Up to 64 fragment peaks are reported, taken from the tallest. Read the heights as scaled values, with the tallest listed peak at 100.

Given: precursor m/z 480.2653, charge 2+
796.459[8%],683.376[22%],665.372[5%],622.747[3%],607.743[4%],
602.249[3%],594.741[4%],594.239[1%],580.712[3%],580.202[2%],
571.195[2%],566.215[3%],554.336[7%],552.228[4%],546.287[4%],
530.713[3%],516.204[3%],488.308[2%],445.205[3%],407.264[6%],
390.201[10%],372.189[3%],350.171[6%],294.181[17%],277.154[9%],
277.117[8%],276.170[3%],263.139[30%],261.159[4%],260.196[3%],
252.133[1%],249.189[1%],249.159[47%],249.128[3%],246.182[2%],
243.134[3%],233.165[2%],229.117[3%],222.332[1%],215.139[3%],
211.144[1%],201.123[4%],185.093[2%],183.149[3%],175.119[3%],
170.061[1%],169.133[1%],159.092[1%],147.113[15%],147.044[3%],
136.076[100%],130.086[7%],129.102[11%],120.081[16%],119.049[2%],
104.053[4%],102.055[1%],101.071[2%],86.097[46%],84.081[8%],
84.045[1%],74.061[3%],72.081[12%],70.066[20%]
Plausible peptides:
  YLEFLFK, probability 99%
Modifications: none
Theoretical neutral mass: 958.5164 Da
Explained intensity: 69%
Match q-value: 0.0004
Taxon: Psylliodes chrysocephalus
Order not fixed by the main ion series: none
Labelled peaks:
84.045	immonium E-H2O
84.081	immonium K-NH3
86.097	immonium L/I
102.055	immonium E
120.081	immonium F
129.102	y1-H2O
130.086	y1-NH3
136.076	immonium Y
147.113	y1
215.139	internal-LE-CO
233.165	internal-FL-CO
243.134	internal-LE
249.159	a2
261.159	internal-FL
276.170	y2-H2O
277.117	internal-EF
277.154	b2
294.181	y2
372.189	internal-LEF-H2O
390.201	internal-LEF
407.264	y3
554.336	y4
665.372	y5-H2O
683.376	y5
796.459	y6

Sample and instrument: The sample was prepared from Psylliodes chrysocephalus. Recorded for this sample: material: whole body, adult females (pool of 4). Peptides were produced with trypsin as the protease. Fragmentation: HCD; instrument: Q Exactive.